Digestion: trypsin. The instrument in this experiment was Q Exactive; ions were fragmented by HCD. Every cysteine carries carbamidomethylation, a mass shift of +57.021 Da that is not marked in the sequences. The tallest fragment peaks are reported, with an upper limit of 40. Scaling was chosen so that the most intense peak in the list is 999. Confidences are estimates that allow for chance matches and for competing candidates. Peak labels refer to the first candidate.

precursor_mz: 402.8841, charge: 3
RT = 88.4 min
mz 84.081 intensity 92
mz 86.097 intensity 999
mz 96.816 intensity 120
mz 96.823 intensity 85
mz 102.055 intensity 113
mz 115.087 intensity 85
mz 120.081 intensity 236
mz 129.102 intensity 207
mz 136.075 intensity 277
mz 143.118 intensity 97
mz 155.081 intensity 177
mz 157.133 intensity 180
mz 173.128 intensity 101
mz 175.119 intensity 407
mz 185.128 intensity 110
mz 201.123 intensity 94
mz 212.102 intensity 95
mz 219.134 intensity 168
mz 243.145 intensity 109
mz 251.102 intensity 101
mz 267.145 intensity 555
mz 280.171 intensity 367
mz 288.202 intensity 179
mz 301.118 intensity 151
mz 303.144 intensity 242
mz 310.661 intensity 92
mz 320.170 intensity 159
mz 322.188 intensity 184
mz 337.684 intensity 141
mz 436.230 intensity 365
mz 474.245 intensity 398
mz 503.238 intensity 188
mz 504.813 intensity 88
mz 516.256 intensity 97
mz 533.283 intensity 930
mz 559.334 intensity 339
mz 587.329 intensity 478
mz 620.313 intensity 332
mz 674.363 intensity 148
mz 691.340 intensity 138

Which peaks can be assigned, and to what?
175.119 (y1+ +R), 322.188 (y2+ +F), 436.230 (y3+ +N), 533.283 (y4+ +P), 267.145 (y4++), 620.313 (y5+ +S), 310.661 (y5++), 320.170 (b2+ +YR), 474.245 (b4+ +PG), 587.329 (b5+ +I), 674.363 (b6+ +S), 337.684 (b6++), 516.256 (y4-NH3+), 303.144 (b2-NH3+), 559.334 (a5+), 155.081 (PG internal), 173.128 (IS-CO internal), 201.123 (IS internal), 212.102 (PN internal), 86.097 (immonium L/I), 120.081 (immonium F), 136.075 (immonium Y)

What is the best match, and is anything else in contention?
YRPGISPNFR
Confidence: almost certain

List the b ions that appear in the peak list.
b2, b4, b5 and b6.